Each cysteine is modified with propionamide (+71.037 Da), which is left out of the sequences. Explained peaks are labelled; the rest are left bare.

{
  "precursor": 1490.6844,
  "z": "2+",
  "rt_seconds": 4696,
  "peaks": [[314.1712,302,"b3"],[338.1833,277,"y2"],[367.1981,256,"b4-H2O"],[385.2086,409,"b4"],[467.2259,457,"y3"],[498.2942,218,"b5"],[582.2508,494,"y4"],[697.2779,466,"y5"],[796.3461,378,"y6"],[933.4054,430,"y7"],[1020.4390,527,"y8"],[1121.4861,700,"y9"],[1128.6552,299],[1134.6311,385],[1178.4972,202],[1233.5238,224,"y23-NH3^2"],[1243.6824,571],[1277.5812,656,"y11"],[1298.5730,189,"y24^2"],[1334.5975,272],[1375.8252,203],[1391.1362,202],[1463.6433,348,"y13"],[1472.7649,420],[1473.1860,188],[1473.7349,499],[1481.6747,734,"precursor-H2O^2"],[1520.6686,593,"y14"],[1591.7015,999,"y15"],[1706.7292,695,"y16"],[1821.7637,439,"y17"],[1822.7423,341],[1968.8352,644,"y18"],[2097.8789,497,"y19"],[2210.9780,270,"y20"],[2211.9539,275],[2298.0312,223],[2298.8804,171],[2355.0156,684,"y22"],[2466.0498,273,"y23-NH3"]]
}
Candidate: EALALQGSLEFDDAGGEGVTSHVDDEYR (almost certain)
Modifications: none; Molecular formula: C126H190N34O50; Theoretical neutral mass: 2979.3370 Da; Mass error: +5.8 ppm; Intensity explained: 74%; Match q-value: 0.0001; Species: Homo sapiens; Precursor neutral mass: 2979.354 Da; Stretches of unproven order: E1-L3, G7-S8, G16-E17, G18-V19, Y27-R28

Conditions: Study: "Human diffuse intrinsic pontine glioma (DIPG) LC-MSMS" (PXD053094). Sample species: Homo sapiens. Conditions of this sample: material: anti-Flag immunoprecipitate from whole-cell lysate; extract: Flag affinity pull-down, SDS-PAGE gel bands. The peptides result from digestion with trypsin. The peptide ions were fragmented by HCD; the mass spectrometer was Q Exactive HF.